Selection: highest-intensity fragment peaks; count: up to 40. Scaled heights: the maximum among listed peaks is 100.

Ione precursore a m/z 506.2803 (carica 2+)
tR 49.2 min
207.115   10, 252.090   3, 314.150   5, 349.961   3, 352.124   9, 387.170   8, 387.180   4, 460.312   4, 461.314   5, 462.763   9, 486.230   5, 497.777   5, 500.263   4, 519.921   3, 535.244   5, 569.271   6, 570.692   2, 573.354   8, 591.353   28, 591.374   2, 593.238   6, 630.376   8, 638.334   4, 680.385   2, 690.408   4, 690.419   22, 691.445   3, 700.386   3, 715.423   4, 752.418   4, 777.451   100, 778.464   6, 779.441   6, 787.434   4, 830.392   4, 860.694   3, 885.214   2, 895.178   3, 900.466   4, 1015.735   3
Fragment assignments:
m/z 460.312: y4
m/z 591.353: y5
m/z 690.419: y6
m/z 777.451: y7
m/z 462.763: y8++
m/z 207.115: a2
Likeliest peptide: SFSVMSLIK
P(correct): 99%
Modified residues: none
Elemental formula: C46H78N10O13S
Precursor mass error: -1.0 ppm
Explained intensity: 54%
Backbone bonds with an ion: 5 of 8
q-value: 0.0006
Order not shown by the fragments: S6-K9

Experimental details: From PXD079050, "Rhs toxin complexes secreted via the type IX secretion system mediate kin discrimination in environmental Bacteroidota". The origin of the sample is Chryseobacterium nematophagum. The sample: material: culture supernatant (secreted proteins); genotype: wild type; time: overnight culture; extract: TCA precipitation. Proteins were subjected to digestion with trypsin. What were the spectra measured on? timsTOF HT.